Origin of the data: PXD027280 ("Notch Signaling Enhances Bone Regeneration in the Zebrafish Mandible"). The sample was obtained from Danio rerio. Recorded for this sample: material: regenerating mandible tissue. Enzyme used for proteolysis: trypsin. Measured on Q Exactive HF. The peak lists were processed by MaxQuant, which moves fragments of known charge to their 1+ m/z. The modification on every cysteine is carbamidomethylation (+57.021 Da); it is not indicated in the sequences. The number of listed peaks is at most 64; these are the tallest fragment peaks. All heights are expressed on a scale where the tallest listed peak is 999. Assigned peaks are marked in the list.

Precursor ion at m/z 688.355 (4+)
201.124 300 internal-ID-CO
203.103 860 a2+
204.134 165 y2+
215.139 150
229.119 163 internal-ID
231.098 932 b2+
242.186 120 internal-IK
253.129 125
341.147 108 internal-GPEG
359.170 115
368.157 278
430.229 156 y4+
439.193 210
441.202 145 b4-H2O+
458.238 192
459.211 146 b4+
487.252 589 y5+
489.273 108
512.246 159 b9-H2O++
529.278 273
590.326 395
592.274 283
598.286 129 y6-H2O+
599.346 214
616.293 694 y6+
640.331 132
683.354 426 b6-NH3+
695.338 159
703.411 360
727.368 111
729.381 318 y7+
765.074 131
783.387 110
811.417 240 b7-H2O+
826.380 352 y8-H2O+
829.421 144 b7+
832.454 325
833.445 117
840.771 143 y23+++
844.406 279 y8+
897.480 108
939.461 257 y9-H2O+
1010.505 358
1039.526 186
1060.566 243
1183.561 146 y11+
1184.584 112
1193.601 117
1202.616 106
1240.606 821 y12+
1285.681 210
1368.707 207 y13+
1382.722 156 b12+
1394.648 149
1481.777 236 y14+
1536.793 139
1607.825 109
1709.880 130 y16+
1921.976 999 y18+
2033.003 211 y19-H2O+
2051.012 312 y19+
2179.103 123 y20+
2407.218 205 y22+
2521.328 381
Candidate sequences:
1) TEIDIKEPDLDIKGPELDIEGPEGK [0.99]
Elemental formula: C120H196N28O45
Intensity explained: 63%
Bonds covered: 17 of 24
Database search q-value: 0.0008
Source protein: AHNAK nucleoprotein (ahnak, F1QZ50)
Residues: 3492-3516
Species: Danio rerio